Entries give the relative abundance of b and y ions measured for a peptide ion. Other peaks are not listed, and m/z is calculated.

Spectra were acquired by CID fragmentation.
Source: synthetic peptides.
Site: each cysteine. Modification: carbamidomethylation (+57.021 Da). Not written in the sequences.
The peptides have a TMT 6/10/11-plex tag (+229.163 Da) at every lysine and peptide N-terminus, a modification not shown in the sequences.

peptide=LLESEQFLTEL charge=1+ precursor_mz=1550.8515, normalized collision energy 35
Masse 1076.58 Int. 999 "b7"
Masse 929.51 Int. 799 "b6"
Masse 1189.67 Int. 771 "b8"
Masse 801.46 Int. 428 "b5"
Masse 1290.71 Int. 342 "b9"
Masse 585.38 Int. 314 "b3"
Masse 1419.76 Int. 314 "b10"
Masse 672.41 Int. 171 "b4"
Masse 456.34 Int. 57 "b2"

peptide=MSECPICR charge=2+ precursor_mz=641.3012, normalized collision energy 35
Masse 705.32 Int. 999 "y5"
Masse 737.32 Int. 989 "b4"
Masse 577.29 Int. 899 "b3"
Masse 921.39 Int. 809 "y7"
Masse 947.45 Int. 759 "b6"
Masse 545.29 Int. 350 "y4"
Masse 361.21 Int. 320 "b1"
Masse 1107.48 Int. 280 "b7"
Masse 834.37 Int. 260 "b5"
Masse 448.23 Int. 200 "y3"
Masse 335.15 Int. 70 "y2"
Masse 273.15 Int. 10 "y4++"

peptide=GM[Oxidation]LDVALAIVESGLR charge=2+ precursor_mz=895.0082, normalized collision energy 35
Masse 1127.68 Int. 999 "y11"
Masse 432.26 Int. 333 "y4"
Masse 662.34 Int. 333 "b4"
Masse 1028.61 Int. 333 "y10"
Masse 844.49 Int. 222 "y8"
Masse 1242.71 Int. 222 "y12"
Masse 660.37 Int. 111 "y6"
Masse 773.45 Int. 111 "y7"
Masse 832.44 Int. 111 "b6"
Masse 957.57 Int. 111 "y9"
Masse 1016.56 Int. 111 "b8"
Masse 1129.65 Int. 111 "b9"
Masse 1357.76 Int. 111 "b11"

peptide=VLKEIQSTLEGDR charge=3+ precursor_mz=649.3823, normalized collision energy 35
Masse 886.51 Int. 999 "b12++"
Masse 800.49 Int. 519 "b10++"
Masse 464.82 Int. 370 "b4++"
Masse 585.39 Int. 310 "b6++"
Masse 809.45 Int. 310 "y12++"
Masse 521.36 Int. 260 "b5++"
Masse 628.90 Int. 170 "b7++"
Masse 735.97 Int. 170 "b9++"
Masse 347.17 Int. 160 "y3"
Masse 679.43 Int. 130 "b8++"
Masse 777.37 Int. 120 "y7"
Masse 905.43 Int. 110 "y8"
Masse 752.91 Int. 100 "y11++"
Masse 1018.52 Int. 90 "y9"
Masse 329.24 Int. 80 "b1"
Masse 400.29 Int. 80 "b3++"
Masse 829.00 Int. 70 "b11++"
Masse 442.32 Int. 50 "b2"
Masse 589.29 Int. 40 "y5"
Masse 690.34 Int. 40 "y6"
Masse 799.58 Int. 40 "b3"
Masse 476.21 Int. 30 "y4"
Masse 1147.56 Int. 30 "y10"
Masse 928.62 Int. 20 "b4"
Masse 1041.71 Int. 20 "b5"
Masse 1617.90 Int. 20 "y12"
Masse 1169.77 Int. 10 "b6"

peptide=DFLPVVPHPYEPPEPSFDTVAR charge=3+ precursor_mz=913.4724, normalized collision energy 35
Masse 1215.60 Int. 999 "y11"
Masse 762.41 Int. 839 "b11++"
Masse 900.54 Int. 539 "b6"
Masse 608.30 Int. 470 "y11++"
Masse 801.47 Int. 380 "b5"
Masse 605.35 Int. 330 "b3"
Masse 1604.76 Int. 300 "y14"
Masse 1134.65 Int. 290 "b8"
Masse 892.45 Int. 260 "y8"
Masse 802.88 Int. 200 "y14++"
Masse 567.83 Int. 170 "b8++"
Masse 697.89 Int. 130 "b10++"
Masse 1118.55 Int. 120 "y10"
Masse 1147.07 Int. 100 "b18++"
Masse 446.27 Int. 90 "y4"
Masse 492.27 Int. 90 "b2"
Masse 1344.64 Int. 80 "y12"
Masse 1067.53 Int. 70 "y19++"
Masse 1197.60 Int. 60 "b19++"
Masse 1523.81 Int. 60 "b11"
Masse 345.20 Int. 40 "b1"
Masse 810.93 Int. 40 "b12++"
Masse 923.98 Int. 40 "b14++"
Masse 1507.71 Int. 40 "y13"
Masse 702.40 Int. 30 "b4"
Masse 1021.49 Int. 30 "y9"
Masse 446.73 Int. 20 "y8++"
Masse 559.78 Int. 20 "y10++"
Masse 871.41 Int. 20 "y15++"
Masse 919.94 Int. 20 "y16++"
Masse 969.47 Int. 20 "y17++"
Masse 997.59 Int. 20 "b7"
Masse 1124.08 Int. 20 "y20++"
Masse 1282.65 Int. 20 "b21++"
Masse 1838.87 Int. 20 "y16"
Masse 561.30 Int. 10 "y5"
Masse 616.36 Int. 10 "b9++"
Masse 708.37 Int. 10 "y6"
Masse 795.40 Int. 10 "y7"
Masse 1016.02 Int. 10 "b16++"

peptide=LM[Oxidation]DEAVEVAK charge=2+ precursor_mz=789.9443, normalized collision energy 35
Masse 974.57 Int. 999 "y7"
Masse 605.32 Int. 539 "b3"
Masse 546.38 Int. 370 "y3"
Masse 675.42 Int. 340 "y4"
Masse 447.31 Int. 310 "y2"
Masse 845.53 Int. 280 "y6"
Masse 376.28 Int. 270 "y1"
Masse 1033.51 Int. 240 "b7"
Masse 774.49 Int. 210 "y5"
Masse 343.25 Int. 170 "b1"
Masse 1132.58 Int. 170 "b8"
Masse 734.36 Int. 150 "b4"
Masse 904.46 Int. 150 "b6"
Masse 1089.60 Int. 140 "y8"
Masse 1203.61 Int. 140 "b9"
Masse 805.40 Int. 110 "b5"
Masse 1236.63 Int. 100 "y9"
Masse 490.29 Int. 50 "b2"
Masse 487.79 Int. 20 "y7++"
Masse 545.30 Int. 20 "y8++"

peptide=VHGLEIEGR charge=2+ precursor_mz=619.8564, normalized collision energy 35
Masse 910.47 Int. 999 "y8"
Masse 1007.57 Int. 729 "b7"
Masse 765.45 Int. 500 "b5"
Masse 232.14 Int. 430 "y2"
Masse 773.42 Int. 430 "y7"
Masse 329.24 Int. 400 "b1"
Masse 474.27 Int. 390 "y4"
Masse 1064.59 Int. 260 "b8"
Masse 466.30 Int. 220 "b2"
Masse 383.23 Int. 180 "b5++"
Masse 878.53 Int. 180 "b6"
Masse 636.40 Int. 130 "b4"
Masse 455.74 Int. 120 "y8++"
Masse 523.32 Int. 110 "b3"
Masse 504.29 Int. 100 "b7++"
Masse 439.77 Int. 80 "b6++"
Masse 603.31 Int. 80 "y5"
Masse 716.39 Int. 80 "y6"
Masse 532.80 Int. 50 "b8++"
Masse 318.71 Int. 40 "b4++"
Masse 361.18 Int. 30 "y3"
Masse 175.12 Int. 20 "y1"
Masse 302.16 Int. 20 "y5++"

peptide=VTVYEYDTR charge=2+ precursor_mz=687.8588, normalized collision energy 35
Masse 1099.55 Int. 999 "b7"
Masse 276.17 Int. 639 "y2"
Masse 821.46 Int. 170 "b5"
Masse 1046.48 Int. 110 "y8"
Masse 554.26 Int. 90 "y4"
Masse 529.35 Int. 70 "b3"
Masse 329.24 Int. 60 "b1"
Masse 277.63 Int. 50 "y4++"
Masse 430.29 Int. 40 "b2"
Masse 846.36 Int. 40 "y6"
Masse 984.52 Int. 40 "b6"
Masse 692.42 Int. 30 "b4"
Masse 945.43 Int. 20 "y7"
Masse 1200.60 Int. 20 "b8"

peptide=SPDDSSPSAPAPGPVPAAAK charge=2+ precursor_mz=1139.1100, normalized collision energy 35
Masse 1036.64 Int. 999 "y9"
Masse 1204.73 Int. 669 "y11"
Masse 686.44 Int. 569 "y5"
Masse 1241.58 Int. 549 "b11"
Masse 1073.49 Int. 509 "b9"
Masse 644.31 Int. 440 "b4"
Masse 1633.91 Int. 280 "y16"
Masse 1459.85 Int. 270 "y14"
Masse 1591.78 Int. 230 "b15"
Masse 818.37 Int. 210 "b6"
Masse 529.28 Int. 170 "b3"
Masse 882.56 Int. 110 "y7"
Masse 1002.46 Int. 110 "b8"
Masse 1275.76 Int. 110 "y12"
Masse 1748.94 Int. 100 "y17"
Masse 518.35 Int. 70 "y3"
Masse 981.01 Int. 70 "y19++"
Masse 731.34 Int. 60 "b5"
Masse 939.58 Int. 60 "y8"
Masse 376.28 Int. 50 "y1"
Masse 447.31 Int. 50 "y2"
Masse 1107.67 Int. 50 "y10"
Masse 1395.66 Int. 50 "b13"
Masse 1170.55 Int. 40 "b10"
Masse 1546.88 Int. 40 "y15"
Masse 1901.94 Int. 40 "b19"
Masse 1961.02 Int. 40 "y19"
Masse 1362.79 Int. 30 "y13"
Masse 1759.87 Int. 30 "b17"
Masse 1830.91 Int. 30 "b18"
Masse 730.43 Int. 20 "y14++"
Masse 773.94 Int. 20 "y15++"
Masse 817.46 Int. 20 "y16++"
Masse 785.51 Int. 10 "y6"
Masse 915.43 Int. 10 "b7"
Masse 1338.64 Int. 10 "b12"

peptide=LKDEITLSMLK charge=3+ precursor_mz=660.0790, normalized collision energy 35
Masse 408.27 Int. 999 "b3++"
Masse 707.43 Int. 549 "y4"
Masse 579.86 Int. 539 "b6++"
Masse 679.92 Int. 509 "b8++"
Masse 636.40 Int. 460 "b7++"
Masse 472.79 Int. 420 "b4++"
Masse 489.36 Int. 360 "y2"
Masse 529.34 Int. 350 "b5++"
Masse 376.28 Int. 260 "y1"
Masse 620.40 Int. 260 "y3"
Masse 801.98 Int. 210 "b10++"
Masse 921.56 Int. 210 "y6"
Masse 820.52 Int. 190 "y5"
Masse 1163.69 Int. 160 "y8"
Masse 745.44 Int. 120 "b9++"
Masse 1034.65 Int. 70 "y7"
Masse 818.49 Int. 60 "y10++"
Masse 350.76 Int. 40 "b2++"
Masse 343.25 Int. 30 "b1"
Masse 815.54 Int. 30 "b3"
Masse 944.58 Int. 30 "b4"
Masse 1057.67 Int. 30 "b5"
Masse 639.86 Int. 20 "y9++"
Masse 1158.71 Int. 20 "b6"
Masse 1271.80 Int. 10 "b7"
Masse 1278.72 Int. 10 "y9"